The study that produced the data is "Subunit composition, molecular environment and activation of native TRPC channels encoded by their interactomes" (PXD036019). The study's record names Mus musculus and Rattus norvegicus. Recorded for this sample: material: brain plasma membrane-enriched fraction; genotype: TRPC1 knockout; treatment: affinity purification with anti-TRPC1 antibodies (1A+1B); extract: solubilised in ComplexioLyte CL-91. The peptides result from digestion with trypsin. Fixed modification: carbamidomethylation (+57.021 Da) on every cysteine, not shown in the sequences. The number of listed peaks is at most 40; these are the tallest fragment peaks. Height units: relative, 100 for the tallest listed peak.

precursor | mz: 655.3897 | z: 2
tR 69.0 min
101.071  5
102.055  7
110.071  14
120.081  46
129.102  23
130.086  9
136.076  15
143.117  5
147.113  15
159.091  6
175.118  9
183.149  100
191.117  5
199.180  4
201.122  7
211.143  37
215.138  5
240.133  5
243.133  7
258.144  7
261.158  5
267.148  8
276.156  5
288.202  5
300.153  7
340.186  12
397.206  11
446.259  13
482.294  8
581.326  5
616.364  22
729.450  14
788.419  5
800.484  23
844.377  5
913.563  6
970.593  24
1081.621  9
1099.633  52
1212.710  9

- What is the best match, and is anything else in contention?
  1) PIEGLALGLGLEK (99%)

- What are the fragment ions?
  102.055 is imm E, 129.102 is y1-H2O, 130.086 is y1-NH3, 147.113 is y1, 183.149 is a2, 211.143 is b2, 215.138 is int(IE-CO), 243.133 is int(IE), 258.144 is y2-H2O, 276.156 is y2, 300.153 is int(IEG), 340.186 is b3, 397.206 is b4, 446.259 is y4, 581.326 is b6, 616.364 is y6, 729.450 is y7, 800.484 is y8, 913.563 is y9, 970.593 is y10, 1081.621 is y11-H2O, 1099.633 is y11, 1212.710 is y12

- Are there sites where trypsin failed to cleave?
  It has none.

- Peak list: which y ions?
  y1, y2, y4, y6, y7, y8, y9, y10, y11 and y12.